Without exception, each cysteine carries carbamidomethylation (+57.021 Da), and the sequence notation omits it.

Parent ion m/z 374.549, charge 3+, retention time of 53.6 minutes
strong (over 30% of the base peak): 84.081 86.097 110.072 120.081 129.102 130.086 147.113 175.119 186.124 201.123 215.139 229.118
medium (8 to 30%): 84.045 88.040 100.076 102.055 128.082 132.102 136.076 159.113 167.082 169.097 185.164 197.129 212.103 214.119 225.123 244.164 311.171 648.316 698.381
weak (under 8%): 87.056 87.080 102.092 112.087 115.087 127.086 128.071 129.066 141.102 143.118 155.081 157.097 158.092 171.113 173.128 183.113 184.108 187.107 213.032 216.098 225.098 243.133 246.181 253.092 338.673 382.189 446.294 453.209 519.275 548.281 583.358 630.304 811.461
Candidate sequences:
- PNVIDHSLVK 99%
Mods: none; Chemical formula: C50H84N14O15; Intensity explained: 46%; Cleavages seen: 8 of 9; Residues the ladder does not order: P1-N2
Peak annotations: y1 at 147.113; y2 at 246.181; y4 at 446.294; y5 at 583.358; y6 at 698.381; y7 at 811.461; b2 at 212.103; b3 at 311.171; b6++ at 338.673; b7++ at 382.189; y1-H2O at 129.102; y1-NH3 at 130.086; y4-NH3++ at 215.139; a2 at 184.108; int(IDHS) at 453.209; immonium K-NH3 at 84.081; immonium L/I at 86.097; immonium N at 87.056; immonium D at 88.040; immonium H at 110.072

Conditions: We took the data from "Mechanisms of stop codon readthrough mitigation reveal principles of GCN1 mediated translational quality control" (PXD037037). Organisms in this study: Caenorhabditis elegans and Homo sapiens. Enzyme used for proteolysis: trypsin. The peptide ions were fragmented by HCD; the mass spectrometer was Q Exactive HF.